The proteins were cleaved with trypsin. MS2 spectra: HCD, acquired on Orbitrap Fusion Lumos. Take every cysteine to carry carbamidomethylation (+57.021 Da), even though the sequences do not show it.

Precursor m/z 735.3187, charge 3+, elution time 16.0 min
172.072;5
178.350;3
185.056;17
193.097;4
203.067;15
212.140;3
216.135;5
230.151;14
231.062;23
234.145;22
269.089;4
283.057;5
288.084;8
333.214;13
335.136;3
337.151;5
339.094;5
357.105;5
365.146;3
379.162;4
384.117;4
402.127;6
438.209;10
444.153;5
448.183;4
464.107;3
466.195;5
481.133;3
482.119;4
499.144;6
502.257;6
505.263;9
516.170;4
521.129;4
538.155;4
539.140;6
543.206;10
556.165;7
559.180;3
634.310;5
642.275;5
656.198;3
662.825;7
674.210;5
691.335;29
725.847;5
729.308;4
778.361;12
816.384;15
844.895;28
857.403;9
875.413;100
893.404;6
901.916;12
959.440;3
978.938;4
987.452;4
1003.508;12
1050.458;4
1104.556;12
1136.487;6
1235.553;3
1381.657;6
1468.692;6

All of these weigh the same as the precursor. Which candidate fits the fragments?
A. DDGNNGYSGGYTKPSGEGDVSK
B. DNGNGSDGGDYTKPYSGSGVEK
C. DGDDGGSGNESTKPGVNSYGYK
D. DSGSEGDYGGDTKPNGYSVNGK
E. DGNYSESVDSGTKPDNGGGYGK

Choose A, DDGNNGYSGGYTKPSGEGDVSK. Looking at matched b and y ions, we get 22 for A, 1 for B, 1 for C, 1 for D and 1 for E.

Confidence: near certain, 99%
Assigned peaks:
172.07	int GN
203.07	a2
212.14	int TK-H2O
216.14	y2-H2O
230.15	int TK
231.06	b2
234.15	y2
288.08	b3
333.21	y3
335.14	int NGY
365.15	int GYSG
379.16	int GGYT
384.12	b4-H2O
402.13	b4
438.21	y9^2
499.14	b5-NH3
502.26	y10^2
505.26	y5
516.17	b5
543.21	int PSGEGD
556.17	b6-NH3
634.31	y6
662.83	y13^2
691.34	y7
725.85	y15-H2O^2
778.36	y8
816.38	y16^2
844.90	y17^2
857.40	y9-H2O
875.41	y9
893.40	y18-NH3^2
901.92	y18^2
978.94	y20-NH3^2
987.45	y20^2
1003.51	y10
1104.56	y11
1381.66	y14
1468.69	y15